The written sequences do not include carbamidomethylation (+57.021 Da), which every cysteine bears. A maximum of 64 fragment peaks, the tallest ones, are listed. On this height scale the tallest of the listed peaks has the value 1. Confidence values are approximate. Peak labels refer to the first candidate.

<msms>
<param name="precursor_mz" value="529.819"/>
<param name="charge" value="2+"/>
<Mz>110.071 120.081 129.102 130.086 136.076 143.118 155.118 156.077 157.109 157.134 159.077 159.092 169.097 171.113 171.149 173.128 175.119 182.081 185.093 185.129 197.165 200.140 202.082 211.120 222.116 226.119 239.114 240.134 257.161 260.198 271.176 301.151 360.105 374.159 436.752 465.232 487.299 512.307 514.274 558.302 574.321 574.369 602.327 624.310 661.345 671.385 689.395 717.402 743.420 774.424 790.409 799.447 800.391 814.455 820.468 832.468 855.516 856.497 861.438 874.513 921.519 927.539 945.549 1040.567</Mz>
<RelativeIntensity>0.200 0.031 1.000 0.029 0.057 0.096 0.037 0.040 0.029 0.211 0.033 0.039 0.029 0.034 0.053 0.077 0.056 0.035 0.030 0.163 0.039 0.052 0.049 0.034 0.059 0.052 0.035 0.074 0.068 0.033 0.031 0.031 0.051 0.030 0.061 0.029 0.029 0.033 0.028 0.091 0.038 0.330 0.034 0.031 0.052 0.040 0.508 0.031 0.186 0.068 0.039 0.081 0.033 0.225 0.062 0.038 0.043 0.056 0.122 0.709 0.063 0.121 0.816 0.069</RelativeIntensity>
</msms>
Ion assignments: 260.198 (y2+), 574.369 (y5+), 689.395 (y6+), 874.513 (y8+), 945.549 (y9+), 185.129 (b2+), 799.447 (b8+), 927.539 (b9+), 671.385 (y6-H2O+), 856.497 (y8-H2O+), 157.134 (a2+), 257.161 (internal AGK), 301.151 (internal GKD)
What it could be: {"IAGKDGRTKL": "confident, 99%"}
Elemental formula: C45H83N15O14; Calculated mass: 1057.6244 Da; Bond coverage: 6 of 9; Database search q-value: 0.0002; Observed mass: 1057.623 Da; Residues whose order the peaks leave open: G3-K4, G6-T8

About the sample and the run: Sample organism: Caenorhabditis elegans. The sample: strain: syp-4::ha(ie29); gfp::cosa-1(meIs8); genotype: HA-tagged SYP-4, GFP-tagged COSA-1; material: meiotic nuclei from germline; time: young adult (48 hours after L1); medium: peptone-enriched nematode growth medium with E. coli OP50; treatment: bait: anti-HA antibody (SYP-4::HA); extract: anti-HA immunoprecipitation, in-gel digestion. Proteolysis: chymotrypsin.